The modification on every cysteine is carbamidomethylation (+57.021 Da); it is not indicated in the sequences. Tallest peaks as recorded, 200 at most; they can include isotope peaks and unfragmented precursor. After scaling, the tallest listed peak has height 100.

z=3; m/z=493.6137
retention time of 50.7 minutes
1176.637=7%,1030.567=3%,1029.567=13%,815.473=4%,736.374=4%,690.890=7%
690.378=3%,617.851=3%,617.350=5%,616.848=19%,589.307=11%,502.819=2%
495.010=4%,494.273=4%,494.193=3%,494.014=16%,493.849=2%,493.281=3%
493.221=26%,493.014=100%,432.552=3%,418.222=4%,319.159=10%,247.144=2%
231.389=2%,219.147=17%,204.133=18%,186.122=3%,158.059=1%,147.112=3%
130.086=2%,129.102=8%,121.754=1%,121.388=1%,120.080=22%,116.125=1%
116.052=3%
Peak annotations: 147.112 [y(1)], 204.133 [y(2)], 319.159 [y(3)], 418.222 [y(4)], 616.848 [y(11)^2], 690.378 [y(12)^2], 247.144 [b(2)], 129.102 [y(1)-H2O], 130.086 [y(1)-NH3], 186.122 [y(2)-H2O], 219.147 [a(2)], 120.080 [imm F], 617.350 [y(11)^2 13C], 617.851 [y(11)^2 13C2]
Leading candidate: VFGIRFDILVDGK
ID confidence: high, 99%
Molecular formula: C70H111N17O18
Calculated mass: 1477.8293 Da
Explained intensity: 35%
Bonds covered: 6 of 12
Observed mass: 1477.819 Da

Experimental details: Organism(s): Homo sapiens. Proteins were proteolysed with trypsin. Fragmentation method: HCD.